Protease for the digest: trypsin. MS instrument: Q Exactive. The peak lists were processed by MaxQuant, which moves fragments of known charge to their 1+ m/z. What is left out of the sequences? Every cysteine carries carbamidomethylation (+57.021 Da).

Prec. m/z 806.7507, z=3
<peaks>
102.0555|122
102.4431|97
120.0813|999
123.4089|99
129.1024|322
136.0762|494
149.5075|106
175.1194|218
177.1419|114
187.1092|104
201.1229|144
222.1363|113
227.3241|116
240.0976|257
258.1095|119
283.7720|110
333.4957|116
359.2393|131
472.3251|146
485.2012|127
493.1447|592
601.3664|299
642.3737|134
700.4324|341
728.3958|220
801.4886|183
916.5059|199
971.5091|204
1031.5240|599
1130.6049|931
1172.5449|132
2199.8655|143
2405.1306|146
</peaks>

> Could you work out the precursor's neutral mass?
The expression (m/z − 1.00728) × 3 evaluates to 2417.230 Da.

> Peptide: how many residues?
Peptide length = 22 residues.

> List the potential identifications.
EQFPLLSGVSTEVDDTVELALR, probability 99%

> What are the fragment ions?
| m/z | ion |
|---|---|
| 175.1194 | y1 |
| 359.2393 | y3 |
| 472.3251 | y4 |
| 601.3664 | y5 |
| 700.4324 | y6 |
| 801.4886 | y7 |
| 916.5059 | y8 |
| 1031.5240 | y9 |
| 1130.6049 | y10 |
| 258.1095 | b2 |
| 728.3958 | b6 |
| 971.5091 | b9 |
| 240.0976 | b2-H2O |
| 485.2012 | b4-NH3 |
| 102.0555 | a1 |
| 187.1092 | VS internal |
| 201.1229 | LS internal |
| 120.0813 | imm. F |